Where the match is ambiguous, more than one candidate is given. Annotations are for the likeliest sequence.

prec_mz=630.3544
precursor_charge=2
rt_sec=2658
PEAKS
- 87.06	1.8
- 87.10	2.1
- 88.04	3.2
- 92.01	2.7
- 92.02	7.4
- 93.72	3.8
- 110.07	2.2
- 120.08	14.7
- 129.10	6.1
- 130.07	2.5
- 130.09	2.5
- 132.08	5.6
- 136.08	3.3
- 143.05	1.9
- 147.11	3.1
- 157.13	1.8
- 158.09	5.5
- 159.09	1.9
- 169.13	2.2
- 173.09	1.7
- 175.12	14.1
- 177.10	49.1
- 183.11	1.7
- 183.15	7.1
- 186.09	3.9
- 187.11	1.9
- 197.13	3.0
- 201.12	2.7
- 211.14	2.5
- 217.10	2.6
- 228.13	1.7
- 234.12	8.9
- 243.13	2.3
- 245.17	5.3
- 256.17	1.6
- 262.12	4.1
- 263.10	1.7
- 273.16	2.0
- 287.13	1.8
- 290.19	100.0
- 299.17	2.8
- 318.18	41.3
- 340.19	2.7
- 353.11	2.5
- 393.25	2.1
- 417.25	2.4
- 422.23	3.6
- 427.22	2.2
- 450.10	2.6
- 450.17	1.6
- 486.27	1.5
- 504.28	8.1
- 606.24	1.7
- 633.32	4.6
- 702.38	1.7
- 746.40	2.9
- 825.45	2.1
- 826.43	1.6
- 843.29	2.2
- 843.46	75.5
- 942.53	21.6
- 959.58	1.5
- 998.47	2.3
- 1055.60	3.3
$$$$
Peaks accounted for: y1 +R (175.12), y4 +SIE (504.28), y5 +E (633.32), y6 +I (746.40), y7++ +P (422.23), y8 +V (942.53), y9 +L (1055.60), b2 +[Carbamidomethyl]-FL (318.18), b3 +V (417.25), b7 (843.46), y1-NH3 (158.09), y2-NH3 (287.13), y4-H2O (486.27), y7-NH3 (826.43), b7-H2O (825.45), a1 (177.10), a2 (290.19), internal-VP-CO (169.13), internal-SI-H2O (183.11), internal-PI-CO (183.15), internal-VP (197.13), internal-SI (201.12), internal-PI (211.14), internal-IE (243.13), internal-PIE (340.19), internal-PIES (427.22), imm F (120.08)
Best hit: [Carbamidomethyl]-FLVPIESIER
Reliability: fairly confident, 85%
Precursor mass error: +1.7 ppm
Explained intensity: 78%
Cleavages seen: 8 of 9
Observed mass: 1258.694 Da

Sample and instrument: Material from Sus scrofa domesticus was analysed. Decellularized porcine heart extracellular matrix (HEM) hydrogel, used as a scaffold for engineered human cardiac tissues, was profiled by bottom-up proteomics. The design tests reproducibility across production batches from one donor (A#1–A#3) and across different donor hearts (A, B, C). Sample conditions: material: decellularized heart extracellular matrix hydrogel. Digestion: trypsin. Instrument and fragmentation method: Q Exactive HF, HCD.